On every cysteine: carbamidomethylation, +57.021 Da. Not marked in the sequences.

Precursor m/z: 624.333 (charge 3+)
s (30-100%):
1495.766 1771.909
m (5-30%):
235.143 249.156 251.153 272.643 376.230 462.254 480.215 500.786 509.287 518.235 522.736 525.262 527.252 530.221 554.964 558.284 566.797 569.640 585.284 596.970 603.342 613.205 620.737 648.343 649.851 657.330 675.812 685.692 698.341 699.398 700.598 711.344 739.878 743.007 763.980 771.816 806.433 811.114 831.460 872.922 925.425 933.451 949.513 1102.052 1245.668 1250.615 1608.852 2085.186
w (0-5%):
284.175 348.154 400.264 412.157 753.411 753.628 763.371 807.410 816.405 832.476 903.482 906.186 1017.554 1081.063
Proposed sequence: VYISYLDSVHFFRPK (0.99)
Modifications: none | Intensity explained: 42% | Source protein: Histone acetyltransferase p300 (Ep300, B2RWS6) | Protein positions: 1392-1406 | Species: Mus musculus | Observed mass: 1869.977 Da
Ions assigned:
* 1495.766 = y12
* 1771.909 = y14
* 1608.852 = y13
* 831.460 = y6
* 566.797 = y9++
* 558.284 = y9-NH3++
* 509.287 = y8++
* 1245.668 = y10
* 527.252 = int(YISY)
* 739.878 = y12-NH3++
* 235.143 = a2
* 1017.554 = y8
* 400.264 = y3

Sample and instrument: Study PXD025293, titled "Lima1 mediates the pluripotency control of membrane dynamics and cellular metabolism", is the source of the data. Sample origin: Mus musculus. Recorded for this sample: treatment: proximity-dependent biotinylation of Lima1 interactors; extract: anti-biotin antibody enrichment of biotinylated peptides. enzyme=trypsin. Data acquired on timsTOF Pro. Peaks come from MaxQuant's processed lists, in which most multiply charged fragments are given as 1+.